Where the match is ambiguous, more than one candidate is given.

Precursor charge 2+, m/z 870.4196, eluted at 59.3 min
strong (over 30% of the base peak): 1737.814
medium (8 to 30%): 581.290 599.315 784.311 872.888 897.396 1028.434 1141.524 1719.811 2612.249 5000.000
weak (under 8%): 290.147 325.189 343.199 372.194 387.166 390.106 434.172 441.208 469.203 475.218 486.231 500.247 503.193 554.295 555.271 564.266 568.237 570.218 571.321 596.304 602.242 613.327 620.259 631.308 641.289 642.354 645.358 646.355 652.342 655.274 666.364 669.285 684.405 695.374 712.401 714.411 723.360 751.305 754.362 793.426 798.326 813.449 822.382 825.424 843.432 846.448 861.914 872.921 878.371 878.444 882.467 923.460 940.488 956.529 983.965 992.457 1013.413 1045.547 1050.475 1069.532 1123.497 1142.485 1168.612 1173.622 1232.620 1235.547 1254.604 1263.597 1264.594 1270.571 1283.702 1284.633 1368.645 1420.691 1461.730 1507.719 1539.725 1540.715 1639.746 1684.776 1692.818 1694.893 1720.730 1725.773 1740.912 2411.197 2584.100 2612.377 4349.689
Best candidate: VTGNNIIMLESYDDR (high)
Modified residues: none | Calculated monoisotopic mass: 1738.8196 Da | Share of listed intensity explained: 28% | Cleavages seen: 10 of 14 | Residues whose order the peaks leave open: V1-T2, G3-N4, Y12-D13, D14-R15
Annotation: 290.147 y2 | 372.194 b4 | 387.166 y3-H2O | 469.203 b5-NH3 | 486.231 b5 | 568.237 y4 | 571.321 a6 | 599.315 b6 | 655.274 y5 | 684.405 a7 | 695.374 b7-NH3 | 712.401 b7 | 784.311 y6 | 825.424 b8-H2O | 843.432 b8 | 861.914 p-NH3^2 | 897.396 y7 | 956.529 b9 | 1028.434 y8 | 1123.497 y9-H2O | 1141.524 y9 | 1254.604 y10 | 1368.645 y11 | 1539.725 y13

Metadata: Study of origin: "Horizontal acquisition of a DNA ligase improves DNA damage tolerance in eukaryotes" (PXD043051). Source species: Adineta vaga. Sample details: material: whole animal soluble protein extract. Proteins were subjected to digestion with trypsin. Run on timsTOF Pro.